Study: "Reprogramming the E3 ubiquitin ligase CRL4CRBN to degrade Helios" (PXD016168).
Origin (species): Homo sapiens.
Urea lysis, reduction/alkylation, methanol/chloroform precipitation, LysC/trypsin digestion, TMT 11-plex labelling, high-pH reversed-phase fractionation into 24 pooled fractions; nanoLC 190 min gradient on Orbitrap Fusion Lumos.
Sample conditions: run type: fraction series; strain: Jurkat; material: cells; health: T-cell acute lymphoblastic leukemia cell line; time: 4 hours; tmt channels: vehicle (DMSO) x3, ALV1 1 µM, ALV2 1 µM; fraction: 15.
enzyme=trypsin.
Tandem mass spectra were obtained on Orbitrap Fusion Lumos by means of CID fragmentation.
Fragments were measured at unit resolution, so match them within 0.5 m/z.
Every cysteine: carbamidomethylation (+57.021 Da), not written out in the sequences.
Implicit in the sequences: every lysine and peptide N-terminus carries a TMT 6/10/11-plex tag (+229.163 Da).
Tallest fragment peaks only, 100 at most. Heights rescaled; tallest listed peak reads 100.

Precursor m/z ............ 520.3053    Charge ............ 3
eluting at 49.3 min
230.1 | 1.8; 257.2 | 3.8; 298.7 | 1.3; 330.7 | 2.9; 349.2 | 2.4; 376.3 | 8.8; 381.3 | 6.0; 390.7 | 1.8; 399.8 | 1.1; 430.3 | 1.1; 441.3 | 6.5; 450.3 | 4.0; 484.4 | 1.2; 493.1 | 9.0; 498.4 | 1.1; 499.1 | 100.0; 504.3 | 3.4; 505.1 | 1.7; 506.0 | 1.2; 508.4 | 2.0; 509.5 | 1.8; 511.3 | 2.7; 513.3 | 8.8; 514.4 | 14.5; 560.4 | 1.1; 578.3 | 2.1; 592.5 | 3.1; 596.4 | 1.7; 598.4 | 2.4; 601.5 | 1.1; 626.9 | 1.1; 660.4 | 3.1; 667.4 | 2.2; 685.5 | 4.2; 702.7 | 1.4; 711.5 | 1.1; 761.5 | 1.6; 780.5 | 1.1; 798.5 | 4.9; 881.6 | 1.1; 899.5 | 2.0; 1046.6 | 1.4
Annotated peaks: 376.3 y1 | 513.3 y2 | 257.2 y2^2+ | 660.4 y3 | 330.7 y3^2+ | 381.3 y4^2+ | 598.4 b4 | 685.5 b5 | 798.5 b6 | 899.5 b7 | 450.3 b7^2+ | 1046.6 b8 | 592.5 b9^2+ | 667.4 b5-H2O | 441.3 b7-H2O^2+ | 514.4 prec-H2O^3+
Putative IDs:
- SLPASITM(ox)HK [99%]
Explained intensity: 35%
Bond coverage: 6 of 9
Organism: Homo sapiens
Residues the ladder does not order: S1-A4